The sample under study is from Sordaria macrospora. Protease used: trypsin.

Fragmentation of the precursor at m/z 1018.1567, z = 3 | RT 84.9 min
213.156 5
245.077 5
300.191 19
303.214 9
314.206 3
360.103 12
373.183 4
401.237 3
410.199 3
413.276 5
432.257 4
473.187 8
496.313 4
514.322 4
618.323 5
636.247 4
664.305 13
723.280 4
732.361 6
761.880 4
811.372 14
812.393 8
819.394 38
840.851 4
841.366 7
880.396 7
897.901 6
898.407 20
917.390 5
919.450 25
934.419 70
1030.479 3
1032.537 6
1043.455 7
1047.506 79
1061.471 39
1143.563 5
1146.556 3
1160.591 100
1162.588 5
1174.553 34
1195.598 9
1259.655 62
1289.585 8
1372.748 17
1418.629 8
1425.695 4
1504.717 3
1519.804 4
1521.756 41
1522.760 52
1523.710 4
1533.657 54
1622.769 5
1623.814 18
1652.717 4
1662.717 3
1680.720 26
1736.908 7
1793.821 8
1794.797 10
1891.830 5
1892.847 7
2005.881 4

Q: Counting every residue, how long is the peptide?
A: 25 amino acid residues.

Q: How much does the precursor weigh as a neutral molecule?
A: 3051.448 Da, i.e. (m/z − 1.00728) × 3.

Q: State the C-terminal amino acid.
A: R, arginine.

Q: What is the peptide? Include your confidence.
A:
  RTDYQFSYIDEDFLVLIDSNGEEKR: firm, 99%

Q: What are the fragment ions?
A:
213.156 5 n/a
245.077 5 int. DE
300.191 19 n/a
303.214 9 y2
314.206 3 n/a
360.103 12 int. DED
373.183 4 b3
401.237 3 n/a
410.199 3 y7²⁺
413.276 5 n/a
432.257 4 y3
473.187 8 int. IDED
496.313 4 n/a
514.322 4 n/a
618.323 5 y5
636.247 4 n/a
664.305 13 b5
723.280 4 n/a
732.361 6 y6
761.880 4 n/a
811.372 14 b6
812.393 8 n/a
819.394 38 y7
840.851 4 b13²⁺
841.366 7 n/a
880.396 7 b7-H2O
897.901 6 n/a
898.407 20 b7
917.390 5 y8-NH3
919.450 25 n/a
934.419 70 y8
1030.479 3 y9-NH3
1032.537 6 n/a
1043.455 7 b8-H2O
1047.506 79 y9
1061.471 39 b8
1143.563 5 y10-NH3
1146.556 3 a9
1160.591 100 y10
1162.588 5 n/a
1174.553 34 b9
1195.598 9 n/a
1259.655 62 y11
1289.585 8 b10
1372.748 17 y12
1418.629 8 b11
1425.695 4 n/a
1504.717 3 n/a
1519.804 4 y13
1521.756 41 n/a
1522.760 52 n/a
1523.710 4 n/a
1533.657 54 b12
1622.769 5 n/a
1623.814 18 n/a
1652.717 4 a13
1662.717 3 b13-H2O
1680.720 26 b13
1736.908 7 n/a
1793.821 8 b14
1794.797 10 n/a
1891.830 5 n/a
1892.847 7 b15
2005.881 4 n/a
Apparently also in the isolation window: TVVITPTQYLPEELEFR, 2+, precursor 1018.04. Ions: b3 300.191, b4 413.276, b5 514.322, y7 919.450, y8 1032.537, y9 1195.598, y12 1521.756